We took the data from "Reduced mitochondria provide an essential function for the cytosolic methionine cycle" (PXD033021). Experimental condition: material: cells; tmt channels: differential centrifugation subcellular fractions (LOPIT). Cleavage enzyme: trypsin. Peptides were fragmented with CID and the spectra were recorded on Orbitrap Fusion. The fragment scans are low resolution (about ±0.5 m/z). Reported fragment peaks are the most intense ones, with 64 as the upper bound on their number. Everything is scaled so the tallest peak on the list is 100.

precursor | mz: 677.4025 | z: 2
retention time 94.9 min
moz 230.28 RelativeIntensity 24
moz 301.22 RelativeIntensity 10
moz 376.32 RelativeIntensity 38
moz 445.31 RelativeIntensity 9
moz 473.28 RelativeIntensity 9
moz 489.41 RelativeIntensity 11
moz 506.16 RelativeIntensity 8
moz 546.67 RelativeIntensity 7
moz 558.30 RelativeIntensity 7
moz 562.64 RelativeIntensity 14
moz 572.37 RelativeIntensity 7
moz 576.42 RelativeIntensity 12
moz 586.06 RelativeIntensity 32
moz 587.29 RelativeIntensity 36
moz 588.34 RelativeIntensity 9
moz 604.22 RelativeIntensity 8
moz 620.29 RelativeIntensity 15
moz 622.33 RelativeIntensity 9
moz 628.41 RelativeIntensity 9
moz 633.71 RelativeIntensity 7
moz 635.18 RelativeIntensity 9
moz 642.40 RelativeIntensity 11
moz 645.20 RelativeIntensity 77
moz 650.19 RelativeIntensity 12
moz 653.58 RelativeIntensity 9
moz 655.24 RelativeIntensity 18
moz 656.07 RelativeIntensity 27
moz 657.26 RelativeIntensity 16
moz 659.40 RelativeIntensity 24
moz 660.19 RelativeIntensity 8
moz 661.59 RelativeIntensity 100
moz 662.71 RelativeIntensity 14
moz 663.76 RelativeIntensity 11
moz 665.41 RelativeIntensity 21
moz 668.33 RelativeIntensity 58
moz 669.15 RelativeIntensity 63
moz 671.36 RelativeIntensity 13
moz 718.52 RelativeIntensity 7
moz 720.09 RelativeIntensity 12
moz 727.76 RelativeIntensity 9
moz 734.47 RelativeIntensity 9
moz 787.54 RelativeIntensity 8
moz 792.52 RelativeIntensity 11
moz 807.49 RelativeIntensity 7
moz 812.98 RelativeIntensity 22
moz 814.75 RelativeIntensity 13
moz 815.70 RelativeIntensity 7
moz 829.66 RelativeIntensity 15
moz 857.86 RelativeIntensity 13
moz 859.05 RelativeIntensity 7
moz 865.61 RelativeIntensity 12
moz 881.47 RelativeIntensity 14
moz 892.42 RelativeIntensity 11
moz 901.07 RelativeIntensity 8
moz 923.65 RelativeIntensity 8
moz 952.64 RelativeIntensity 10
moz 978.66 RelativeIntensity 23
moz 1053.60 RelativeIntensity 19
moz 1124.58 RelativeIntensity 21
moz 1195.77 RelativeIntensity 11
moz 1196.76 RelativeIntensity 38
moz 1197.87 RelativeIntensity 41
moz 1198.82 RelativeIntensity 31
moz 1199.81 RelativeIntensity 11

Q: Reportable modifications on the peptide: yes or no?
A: Modified: yes (a TMT 6/10/11-plex tag on the N-terminus and a TMT 6/10/11-plex tag on K8).

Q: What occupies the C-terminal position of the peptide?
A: K, lysine.

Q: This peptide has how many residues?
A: 8 residues long.

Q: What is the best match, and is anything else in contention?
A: (+229.16)-ATANFMLK(+229.16)
Reliability: secure, 99%
Other possibilities: none close

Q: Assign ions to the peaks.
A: 376.32 y1 +K(+229.16) | 489.41 y2 +L | 620.29 y3 +M | 881.47 y5 +NF | 952.64 y6 +A | 1053.60 y7 +T | 301.22 b1 +(+229.16)-A | 473.28 b3 +TA | 587.29 b4 +N | 734.47 b5 +F | 978.66 b7 +ML | 445.31 a3 | 668.33 p-H2O 2+ | 588.34 b4 13C

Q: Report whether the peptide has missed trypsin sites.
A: Count: 0.